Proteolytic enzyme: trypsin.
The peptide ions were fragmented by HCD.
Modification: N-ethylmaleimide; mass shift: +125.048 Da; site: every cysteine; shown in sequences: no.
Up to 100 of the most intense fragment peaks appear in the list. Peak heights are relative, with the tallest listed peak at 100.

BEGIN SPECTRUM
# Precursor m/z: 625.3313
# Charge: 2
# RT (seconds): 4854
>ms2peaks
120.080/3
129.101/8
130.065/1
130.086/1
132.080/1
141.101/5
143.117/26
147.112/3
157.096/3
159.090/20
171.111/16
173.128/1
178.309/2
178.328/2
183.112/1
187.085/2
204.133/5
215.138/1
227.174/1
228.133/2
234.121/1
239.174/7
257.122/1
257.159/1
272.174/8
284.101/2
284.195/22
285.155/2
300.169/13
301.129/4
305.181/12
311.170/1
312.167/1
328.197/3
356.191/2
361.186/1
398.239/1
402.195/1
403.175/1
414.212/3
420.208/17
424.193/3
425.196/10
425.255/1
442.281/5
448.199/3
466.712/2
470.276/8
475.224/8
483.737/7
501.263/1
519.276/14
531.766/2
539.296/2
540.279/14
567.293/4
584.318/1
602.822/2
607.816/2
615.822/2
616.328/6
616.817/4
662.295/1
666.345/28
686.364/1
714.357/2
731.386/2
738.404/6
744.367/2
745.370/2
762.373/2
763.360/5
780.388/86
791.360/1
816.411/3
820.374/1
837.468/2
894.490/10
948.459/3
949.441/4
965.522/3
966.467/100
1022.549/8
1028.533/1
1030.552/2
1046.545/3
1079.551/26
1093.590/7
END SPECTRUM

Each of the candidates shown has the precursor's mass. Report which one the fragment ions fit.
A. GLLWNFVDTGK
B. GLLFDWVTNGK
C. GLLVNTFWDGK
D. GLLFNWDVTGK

Selected: A, GLLWNFVDTGK. Ion types: b and y; matched: 16 for A, 9 for B, 9 for C and 12 for D.

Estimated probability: 99%
Fragment assignments: Imm-F at 120.08, y1-H2O at 129.10, y1-NH3 at 130.09, a2 at 143.12, y1 at 147.11, Imm-W at 159.09, b2 at 171.11, y2 at 204.13, internal-LL at 227.17, internal-LW-CO at 272.17, b3 at 284.20, internal-LW at 300.17, internal-WN at 301.13, y3 at 305.18, internal-NFV at 361.19, y4-H2O at 402.20, internal-LWN at 414.21, y4 at 420.21, a4 at 442.28, internal-WNF at 448.20, b4 at 470.28, y8-NH3++ at 475.22, y8++ at 483.74, y5-H2O at 501.26, y5 at 519.28, y9-NH3++ at 531.77, y9++ at 540.28, b5-NH3 at 567.29, b5 at 584.32, prec-H2O++ at 616.33, prec-NH3++ at 616.82, y6 at 666.35, b6-NH3 at 714.36, b6 at 731.39, y7-H2O at 762.37, y7-NH3 at 763.36, y7 at 780.39, y8-H2O at 948.46, y8-NH3 at 949.44, y8 at 966.47, y9 at 1079.55
Likely also present: GVAGAGVLSLYDK (2+, m/z 625.34): b2 at 157.10, b3 at 228.13, b4 at 285.16, b5 at 356.19, y6 at 738.40, y7 at 837.47, y8 at 894.49, y10 at 1022.55, y11 at 1093.59